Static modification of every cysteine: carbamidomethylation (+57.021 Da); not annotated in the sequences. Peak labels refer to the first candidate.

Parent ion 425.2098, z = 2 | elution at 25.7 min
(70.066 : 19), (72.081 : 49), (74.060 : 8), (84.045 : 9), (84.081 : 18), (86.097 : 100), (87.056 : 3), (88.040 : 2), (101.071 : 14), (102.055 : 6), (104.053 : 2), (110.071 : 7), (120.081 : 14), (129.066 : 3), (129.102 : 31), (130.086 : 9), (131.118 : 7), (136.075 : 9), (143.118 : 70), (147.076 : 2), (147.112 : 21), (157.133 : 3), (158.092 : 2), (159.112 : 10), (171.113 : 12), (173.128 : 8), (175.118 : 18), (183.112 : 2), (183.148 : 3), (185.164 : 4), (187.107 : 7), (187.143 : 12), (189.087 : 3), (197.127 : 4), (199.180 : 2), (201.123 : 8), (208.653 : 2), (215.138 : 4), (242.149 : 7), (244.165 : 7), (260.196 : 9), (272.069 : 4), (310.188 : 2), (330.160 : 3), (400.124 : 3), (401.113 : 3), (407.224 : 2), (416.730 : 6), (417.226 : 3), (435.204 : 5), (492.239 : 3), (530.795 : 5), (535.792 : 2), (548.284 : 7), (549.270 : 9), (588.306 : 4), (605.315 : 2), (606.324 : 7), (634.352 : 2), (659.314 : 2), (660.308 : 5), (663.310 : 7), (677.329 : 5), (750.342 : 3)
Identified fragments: 72.081 is Imm-V | 84.045 is Imm-E-H2O | 86.097 is Imm-L/I | 88.040 is Imm-D | 102.055 is Imm-E | 104.053 is Imm-M | 158.092 is y1-NH3 | 159.112 is a2 | 175.118 is y1 | 187.107 is b2 | 435.204 is y3 | 548.284 is y4 | 663.310 is y5 | 750.342 is y6
Leading candidate: VSDIMER (secure, 98%)
Modified residues: none | Monoisotopic mass: 848.4062 Da | Error: -1.4 ppm | Intensity explained: 36% | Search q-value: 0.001 | Source protein: DNA replication licensing factor MCM7 (100122006, A0A7M7G6Y0) | Residues: 685-691 | Protein's organism: Nasonia vitripennis

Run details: Sample from Nasonia vitripennis. Protease used: trypsin. The instrument in this experiment was Q Exactive HF.